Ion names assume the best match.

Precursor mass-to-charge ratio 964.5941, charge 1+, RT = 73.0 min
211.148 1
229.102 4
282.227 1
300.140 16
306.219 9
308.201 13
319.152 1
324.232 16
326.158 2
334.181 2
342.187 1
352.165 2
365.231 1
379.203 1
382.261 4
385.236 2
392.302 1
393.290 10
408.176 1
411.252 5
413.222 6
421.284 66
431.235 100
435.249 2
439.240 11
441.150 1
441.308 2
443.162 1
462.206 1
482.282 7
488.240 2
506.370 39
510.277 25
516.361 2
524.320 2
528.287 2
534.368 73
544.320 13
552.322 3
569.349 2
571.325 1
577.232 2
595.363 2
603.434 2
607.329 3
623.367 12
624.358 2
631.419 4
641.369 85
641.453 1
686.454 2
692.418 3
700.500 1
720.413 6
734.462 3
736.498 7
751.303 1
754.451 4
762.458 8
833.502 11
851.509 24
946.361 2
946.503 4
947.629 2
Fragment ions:
431.235	y4
641.369	y6
534.368	b5
421.284	b4
506.370	a5
510.277	internal-PLPMA
851.509	y8
324.232	b3
300.140	internal-PMA
308.201	internal-PLP
544.320	y5
833.502	b8
439.240	internal-PLPM
393.290	a4
762.458	b7
413.222	y4-H2O
229.102	internal-PM
631.419	b6
754.451	y7
734.462	a7
516.361	b5-H2O
603.434	a6
334.181	y3
342.187	internal-LPM
211.148	b2
Top hit: LPLPLPMAL
Confidence: 0.99
Molecular formula: C47H81N9O10S
Calculated mass: 963.5827 Da
Precursor mass error: +4.3 ppm
Backbone bonds with an ion: 8 of 8
Stretches of unproven order: none

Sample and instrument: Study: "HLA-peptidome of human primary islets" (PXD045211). Sample origin: Homo sapiens. The study asks how interferon-alpha changes the HLA class I peptide repertoire presented by pancreatic beta cells, relevant to type 1 diabetes. This dataset holds the validation arm: HLA-I-bound peptides eluted from untreated primary human islet preparations from two non-diabetic donors, each injected twice. Sample details: material: pancreatic islets; clinical group: non-diabetic donor; treatment: none (untreated); extract: HLA class I-bound peptides (W6/32 immunoprecipitation). Peptides analyzed as is, no protease digest. The mass spectrometer used for acquisition was timsTOF SCP.